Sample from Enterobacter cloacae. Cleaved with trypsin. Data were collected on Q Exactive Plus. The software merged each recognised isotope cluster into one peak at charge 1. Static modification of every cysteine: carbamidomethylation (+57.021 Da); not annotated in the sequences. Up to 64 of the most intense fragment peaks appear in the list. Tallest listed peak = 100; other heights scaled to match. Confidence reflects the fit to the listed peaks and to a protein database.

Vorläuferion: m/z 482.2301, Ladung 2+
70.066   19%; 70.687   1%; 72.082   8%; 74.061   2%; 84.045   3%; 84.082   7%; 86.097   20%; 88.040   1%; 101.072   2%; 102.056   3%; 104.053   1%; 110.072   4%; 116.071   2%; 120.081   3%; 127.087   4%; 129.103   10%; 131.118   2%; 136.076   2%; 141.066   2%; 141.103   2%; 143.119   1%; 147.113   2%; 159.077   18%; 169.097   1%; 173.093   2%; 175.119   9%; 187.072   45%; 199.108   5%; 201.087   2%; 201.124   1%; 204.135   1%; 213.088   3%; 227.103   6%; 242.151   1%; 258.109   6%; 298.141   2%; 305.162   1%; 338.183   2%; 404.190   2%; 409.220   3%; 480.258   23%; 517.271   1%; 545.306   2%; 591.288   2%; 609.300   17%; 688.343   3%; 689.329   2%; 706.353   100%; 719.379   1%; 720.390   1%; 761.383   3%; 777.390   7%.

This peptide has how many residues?
9 residues long.

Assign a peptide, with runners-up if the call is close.
DAAPEASFR, almost certain, 99%

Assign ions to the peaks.
175.12 is y1, 409.22 is y3, 480.26 is y4, 609.30 is y5, 706.35 is y6, 777.39 is y7, 187.07 is b2, 258.11 is b3, 305.16 is y2-NH3, 591.29 is y5-H2O, 688.34 is y6-H2O, 689.33 is y6-NH3, 88.04 is a1, 159.08 is a2, 141.10 is internal AP-CO, 169.10 is internal AP, 173.09 is internal EA-CO, 199.11 is internal PE-CO, 201.09 is internal EA, 227.10 is internal PE, 298.14 is internal APE, 70.07 is Imm-P, 84.05 is Imm-E-H2O, 102.06 is Imm-E, 120.08 is Imm-F

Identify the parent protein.
NADH-quinone oxidoreductase (DM877_10780, A0A4Q2EBA4), residues 689 to 697 (shared; other genes: 5).

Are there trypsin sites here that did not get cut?
Missed cleavages: none.

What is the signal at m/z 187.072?
The ion b2 gives the peak at m/z 187.072; it corresponds to the first 2 residues (DA), charge 1+.

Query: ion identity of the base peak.
The peak at m/z 706.353 comes from y6, that is, the last 6 residues (PEASFR), charge 1+.